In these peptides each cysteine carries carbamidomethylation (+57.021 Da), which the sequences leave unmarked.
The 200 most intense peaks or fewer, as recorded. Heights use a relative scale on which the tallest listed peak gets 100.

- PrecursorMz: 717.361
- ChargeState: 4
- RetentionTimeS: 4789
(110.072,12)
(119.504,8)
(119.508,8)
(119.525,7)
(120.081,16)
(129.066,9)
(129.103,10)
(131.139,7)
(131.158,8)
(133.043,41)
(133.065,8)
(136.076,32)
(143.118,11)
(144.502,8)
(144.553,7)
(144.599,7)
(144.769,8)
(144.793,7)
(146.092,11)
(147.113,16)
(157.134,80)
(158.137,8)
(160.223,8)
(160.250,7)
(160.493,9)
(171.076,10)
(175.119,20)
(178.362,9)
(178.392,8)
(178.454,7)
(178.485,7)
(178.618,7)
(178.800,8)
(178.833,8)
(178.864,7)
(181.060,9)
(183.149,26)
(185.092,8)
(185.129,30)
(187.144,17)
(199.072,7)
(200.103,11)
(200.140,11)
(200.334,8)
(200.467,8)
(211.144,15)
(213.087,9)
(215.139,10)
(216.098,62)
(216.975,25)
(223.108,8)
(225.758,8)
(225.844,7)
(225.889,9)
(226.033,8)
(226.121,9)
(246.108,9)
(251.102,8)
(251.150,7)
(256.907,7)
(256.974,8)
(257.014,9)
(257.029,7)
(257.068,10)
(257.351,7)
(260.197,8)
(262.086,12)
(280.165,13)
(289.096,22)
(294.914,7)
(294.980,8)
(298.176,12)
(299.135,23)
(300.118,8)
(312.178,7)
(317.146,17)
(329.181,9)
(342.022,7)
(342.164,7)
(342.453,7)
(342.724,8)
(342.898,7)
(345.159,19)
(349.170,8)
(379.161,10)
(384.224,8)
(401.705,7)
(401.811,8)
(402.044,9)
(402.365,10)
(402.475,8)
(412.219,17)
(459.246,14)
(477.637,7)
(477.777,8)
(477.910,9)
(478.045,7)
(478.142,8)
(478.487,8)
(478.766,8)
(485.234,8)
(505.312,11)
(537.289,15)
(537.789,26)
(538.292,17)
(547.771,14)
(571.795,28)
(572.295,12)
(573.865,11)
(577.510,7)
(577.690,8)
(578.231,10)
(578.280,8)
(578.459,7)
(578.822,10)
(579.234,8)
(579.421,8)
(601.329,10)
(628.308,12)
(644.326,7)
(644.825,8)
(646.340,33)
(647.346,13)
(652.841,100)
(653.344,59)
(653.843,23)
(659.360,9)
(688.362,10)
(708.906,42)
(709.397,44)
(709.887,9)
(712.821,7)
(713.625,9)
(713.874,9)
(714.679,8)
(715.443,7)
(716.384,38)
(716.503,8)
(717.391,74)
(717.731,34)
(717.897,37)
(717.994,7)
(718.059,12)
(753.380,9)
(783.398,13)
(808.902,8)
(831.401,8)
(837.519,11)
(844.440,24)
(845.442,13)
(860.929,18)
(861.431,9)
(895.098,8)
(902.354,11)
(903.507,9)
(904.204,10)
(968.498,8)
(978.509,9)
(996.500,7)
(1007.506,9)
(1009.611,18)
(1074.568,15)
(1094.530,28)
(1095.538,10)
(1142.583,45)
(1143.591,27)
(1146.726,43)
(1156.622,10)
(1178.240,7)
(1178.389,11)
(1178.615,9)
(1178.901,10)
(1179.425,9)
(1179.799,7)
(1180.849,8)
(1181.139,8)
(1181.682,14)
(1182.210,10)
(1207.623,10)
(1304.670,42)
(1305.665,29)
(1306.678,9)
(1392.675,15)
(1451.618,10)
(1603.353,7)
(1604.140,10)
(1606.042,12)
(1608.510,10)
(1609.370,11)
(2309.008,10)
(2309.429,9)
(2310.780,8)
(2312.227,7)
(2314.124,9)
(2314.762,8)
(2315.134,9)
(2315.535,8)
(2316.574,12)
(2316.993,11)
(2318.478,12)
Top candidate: ALCTGSEGVSK(gg)TSGIPLSYQGSIFHR
Estimated probability: 0.90
Calculated mass: 2865.4079 Da
Share of listed intensity explained: 27%
Protein match: peptidylprolyl isomerase (A0A0F7SW17)
Position in protein: 39-64
Precursor neutral mass: 2865.415 Da
Stretches of unproven order: A1-L2, T4-E7, G8-I15, Q20-G21, S22-I23
Fragment annotation: 175.119 (y1 +R); 312.178 (y2 +H); 459.246 (y3 +F); 659.360 (y5 +SI); 844.440 (y7 +QG); 1007.506 (y8 +Y); 1094.530 (y9 +S); 547.771 (y9(2+)); 1207.623 (y10 +L); 1304.670 (y11 +P); 652.841 (y11(2+)); 1074.568 (y19(2+)); 185.129 (b2 +AL); 345.159 (b3 +C); 644.326 (y11-NH3(2+)); 157.134 (a2); 246.108 (internal-TGS); 280.165 (internal-PLS-H2O); 298.176 (internal-PLS); 379.161 (internal-SYQ); 110.072 (immonium H); 120.081 (immonium F); 133.043 (immonium C(cam)); 136.076 (immonium Y); 158.137 (a2+i); 644.825 (y11-NH3(2+)+i); 653.344 (y11(2+)+i); 653.843 (y11(2+)+2i); 845.442 (y7+i); 1095.538 (y9+i); 1305.665 (y11+i); 1306.678 (y11+2i)

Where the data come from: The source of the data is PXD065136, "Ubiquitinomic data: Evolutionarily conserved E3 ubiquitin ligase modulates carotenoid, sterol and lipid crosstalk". The material is from Phaffia rhodozyma. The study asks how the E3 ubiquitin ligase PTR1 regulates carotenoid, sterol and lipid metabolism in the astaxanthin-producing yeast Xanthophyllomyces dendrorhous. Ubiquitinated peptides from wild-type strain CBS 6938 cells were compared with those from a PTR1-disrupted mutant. Conditions of this sample: strain: CBS 6938; genotype: wild type; material: cells; time: 12 h culture; extract: K-ε-GG ubiquitin remnant peptide enrichment. Proteins were digested with trypsin. Measured on Q Exactive HF-X (HCD).